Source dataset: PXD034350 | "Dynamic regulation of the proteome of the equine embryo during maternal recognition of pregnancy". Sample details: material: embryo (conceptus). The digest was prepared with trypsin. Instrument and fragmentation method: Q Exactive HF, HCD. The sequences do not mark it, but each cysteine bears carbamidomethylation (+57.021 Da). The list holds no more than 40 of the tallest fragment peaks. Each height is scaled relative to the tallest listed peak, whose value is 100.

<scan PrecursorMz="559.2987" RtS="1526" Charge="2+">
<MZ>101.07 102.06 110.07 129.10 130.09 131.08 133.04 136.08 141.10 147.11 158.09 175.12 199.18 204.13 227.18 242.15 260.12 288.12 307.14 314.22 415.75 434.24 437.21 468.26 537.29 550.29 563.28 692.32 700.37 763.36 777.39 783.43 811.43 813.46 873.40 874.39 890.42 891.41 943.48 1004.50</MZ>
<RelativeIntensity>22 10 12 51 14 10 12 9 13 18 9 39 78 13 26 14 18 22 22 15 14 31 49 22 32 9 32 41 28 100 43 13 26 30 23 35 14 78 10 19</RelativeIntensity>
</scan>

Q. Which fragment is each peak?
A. 175.12 (y1+ +R); 434.24 (y4+ +STA); 563.28 (y5+ +E); 692.32 (y6+ +E); 763.36 (y7+ +A); 891.41 (y8+ +Q); 1004.50 (y9+ +L); 227.18 (b2+ +IL); 943.48 (b9+); 158.09 (y1-NH3+); 873.40 (y8-H2O+); 874.39 (y8-NH3+); 437.21 (y8-H2O++); 199.18 (a2+); 550.29 (parent-H2O++); 242.15 (internal LQ); 260.12 (internal STA); 101.07 (immonium Q); 102.06 (immonium E)

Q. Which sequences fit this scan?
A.
1) ILQAEESTAR (confidence 0.90)

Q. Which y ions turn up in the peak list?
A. y1, y4, y5, y6, y7, y8 and y9.